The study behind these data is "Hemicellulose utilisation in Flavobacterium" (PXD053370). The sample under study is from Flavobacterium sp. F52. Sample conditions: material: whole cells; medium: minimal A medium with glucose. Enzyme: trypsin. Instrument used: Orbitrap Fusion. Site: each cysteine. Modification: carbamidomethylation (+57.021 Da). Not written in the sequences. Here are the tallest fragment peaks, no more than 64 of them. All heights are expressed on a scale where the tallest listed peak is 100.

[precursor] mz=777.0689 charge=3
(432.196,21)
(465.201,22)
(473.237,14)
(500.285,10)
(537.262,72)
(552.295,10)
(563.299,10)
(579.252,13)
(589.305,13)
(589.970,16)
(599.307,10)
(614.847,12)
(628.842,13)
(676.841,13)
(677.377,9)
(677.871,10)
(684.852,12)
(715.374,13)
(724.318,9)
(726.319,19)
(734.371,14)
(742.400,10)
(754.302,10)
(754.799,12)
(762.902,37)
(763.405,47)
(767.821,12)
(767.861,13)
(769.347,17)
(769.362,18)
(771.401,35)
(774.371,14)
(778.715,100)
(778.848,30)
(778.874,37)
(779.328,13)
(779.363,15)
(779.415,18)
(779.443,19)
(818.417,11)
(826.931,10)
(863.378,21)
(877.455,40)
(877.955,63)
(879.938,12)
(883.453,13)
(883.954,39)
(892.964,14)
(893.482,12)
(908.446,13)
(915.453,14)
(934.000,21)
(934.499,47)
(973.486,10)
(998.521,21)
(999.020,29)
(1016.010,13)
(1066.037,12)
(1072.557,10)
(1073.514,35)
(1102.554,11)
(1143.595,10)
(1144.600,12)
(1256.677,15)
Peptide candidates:
1) KPGTLVTSNTSGIPIHFMSEGR (prob. 90%)
Theoretical neutral mass: 2328.1896 Da
Mass error: -2.0 ppm
Bonds covered: 7 of 21
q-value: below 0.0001
Fragment matches: 537.262 [y_9^2+], 1073.514 [y_9], 863.378 [y_7], 432.196 [y_7^2+], 726.319 [y_6], 1256.677 [b_13], 734.371 [y_21^3+], 579.252 [y_5], 628.842 [b_13^2+], 1144.600 [b_12 M+1], 973.486 [y_18^2+], 1143.595 [b_12], 563.299 [b_12-H2O^2+]